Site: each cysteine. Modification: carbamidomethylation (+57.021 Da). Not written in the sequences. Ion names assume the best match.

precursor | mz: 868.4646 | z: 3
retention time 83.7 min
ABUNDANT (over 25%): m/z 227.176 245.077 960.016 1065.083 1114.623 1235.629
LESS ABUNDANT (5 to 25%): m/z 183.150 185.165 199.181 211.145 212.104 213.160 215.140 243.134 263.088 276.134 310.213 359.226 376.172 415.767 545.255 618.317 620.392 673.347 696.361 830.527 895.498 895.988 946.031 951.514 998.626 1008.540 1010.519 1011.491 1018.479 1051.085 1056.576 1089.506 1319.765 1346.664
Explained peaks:
960.016 b19 2+
1065.083 b21 2+
245.077 y2-H2O
1114.623 b22 2+
243.134 int. LE
830.527 b8
1008.540 b20 2+
215.140 int. LE-CO
1319.765 b13
620.392 b6
183.150 int. PL-CO
376.172 y3
895.498 b18 2+
359.226 b7 2+
263.088 y2
211.145 int. PL
213.160 int. IV
185.165 int. IV-CO
951.514 b19-NH3 2+
998.626 b10
1011.491 y9-H2O
415.767 b8 2+
1056.576 b21-NH3 2+
310.213 int. VPL
Top hit: AVRPPVPLPAPSHPASTNEPIVLED - 0.90
PTMs: none
Theoretical neutral mass: 2602.3755 Da
Backbone bonds with an ion: 11 of 24
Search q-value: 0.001
Protein match: Metastasis-associated protein MTA2 (MTA2, O94776)
Location: 644-668
Observed mass: 2602.372 Da
Specificity: one end was not made by the enzyme

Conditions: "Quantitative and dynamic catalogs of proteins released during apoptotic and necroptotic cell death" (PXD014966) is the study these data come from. This one is from Homo sapiens. The sample: time: 7 h; method: label-free. For digestion, trypsin was used. Fragmentation used: HCD.